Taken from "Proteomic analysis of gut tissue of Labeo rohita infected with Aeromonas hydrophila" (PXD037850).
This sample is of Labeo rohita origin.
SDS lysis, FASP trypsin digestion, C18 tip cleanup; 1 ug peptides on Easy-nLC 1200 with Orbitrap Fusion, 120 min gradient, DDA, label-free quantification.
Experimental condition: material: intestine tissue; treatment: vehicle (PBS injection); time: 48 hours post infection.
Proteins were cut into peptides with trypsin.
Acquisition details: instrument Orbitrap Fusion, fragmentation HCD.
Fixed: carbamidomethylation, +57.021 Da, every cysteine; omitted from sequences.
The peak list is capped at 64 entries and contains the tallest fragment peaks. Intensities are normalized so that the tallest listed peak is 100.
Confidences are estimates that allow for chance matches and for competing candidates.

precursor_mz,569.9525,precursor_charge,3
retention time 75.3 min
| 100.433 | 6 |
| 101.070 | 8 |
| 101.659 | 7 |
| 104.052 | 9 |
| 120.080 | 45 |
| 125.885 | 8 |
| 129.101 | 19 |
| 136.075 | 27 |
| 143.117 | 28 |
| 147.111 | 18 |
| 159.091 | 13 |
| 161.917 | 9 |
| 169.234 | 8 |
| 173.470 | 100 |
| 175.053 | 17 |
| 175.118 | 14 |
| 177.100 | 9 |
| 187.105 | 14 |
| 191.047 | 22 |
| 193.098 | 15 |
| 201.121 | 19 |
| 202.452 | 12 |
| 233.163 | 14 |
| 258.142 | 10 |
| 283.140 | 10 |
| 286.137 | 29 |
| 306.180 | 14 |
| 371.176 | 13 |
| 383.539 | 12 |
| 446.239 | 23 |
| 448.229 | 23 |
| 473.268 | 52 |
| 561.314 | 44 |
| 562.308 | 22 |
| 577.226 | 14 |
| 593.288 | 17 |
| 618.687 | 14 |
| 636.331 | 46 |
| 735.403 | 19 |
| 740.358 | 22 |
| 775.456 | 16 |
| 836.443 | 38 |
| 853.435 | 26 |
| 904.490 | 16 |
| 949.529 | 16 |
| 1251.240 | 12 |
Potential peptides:
1. QMTDTINETILLCR - 90%
Modified residues: only the fixed ones; Chemical formula: C70H122N20O25S2; Monoisotopic mass: 1706.8331 Da; Precursor error: +1.5 ppm; Intensity explained: 13%; Precursor neutral mass: 1706.836 Da; Residues the ladder does not order: Q1-T5, I6-N7, E8-I10, L12-C13
Identified fragments:
101.070,a1
104.052,immonium M
175.118,y1
448.229,y3
561.314,y4
577.226,b5
904.490,y7